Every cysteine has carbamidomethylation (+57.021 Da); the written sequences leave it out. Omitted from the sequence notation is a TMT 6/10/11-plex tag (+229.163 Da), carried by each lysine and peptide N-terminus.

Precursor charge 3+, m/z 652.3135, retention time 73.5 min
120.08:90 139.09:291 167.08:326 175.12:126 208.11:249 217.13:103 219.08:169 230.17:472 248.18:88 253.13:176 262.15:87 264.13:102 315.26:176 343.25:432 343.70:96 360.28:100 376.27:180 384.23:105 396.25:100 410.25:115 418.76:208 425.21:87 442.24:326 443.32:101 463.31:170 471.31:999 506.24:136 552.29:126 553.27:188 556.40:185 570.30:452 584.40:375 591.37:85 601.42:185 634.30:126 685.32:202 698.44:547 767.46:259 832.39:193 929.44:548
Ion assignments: 175.12 is y1, 262.15 is y2, 506.24 is y4, 634.30 is y5, 343.25 is b1, 471.31 is b2, 584.40 is b3, 698.44 is b4, 442.24 is y4-CH4SO, 570.30 is y5-CH4SO, 685.32 is y6-CH4SO, 832.39 is y7-CH4SO, 929.44 is y8-CH4SO, 767.46 is b5-H3PO4, 315.26 is a1, 443.32 is a2, 556.40 is a3, 120.08 is Imm-F, 230.17 is intact tag
Interpretation: LQINS(+79.97)PPFDQPM(+15.99)SR (0.99)
PTMs: phosphorylation on S5 and oxidation on M12
Molecular formula: C79[13C]4H133N21[15N]O28PS
Precursor error: -1.8 ppm
Intensity explained: 64%
Protein match: Cyclin-dependent kinase 17 (CDK17, Q00537)

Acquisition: Organism of origin: Homo sapiens. Recorded for this sample: material: biliary tract cancer cells; strain: KKU-100; time: 15 min; extract: Fe(III)-IMAC phosphopeptide enrichment. Digestion enzyme: trypsin. Data were collected on Q Exactive.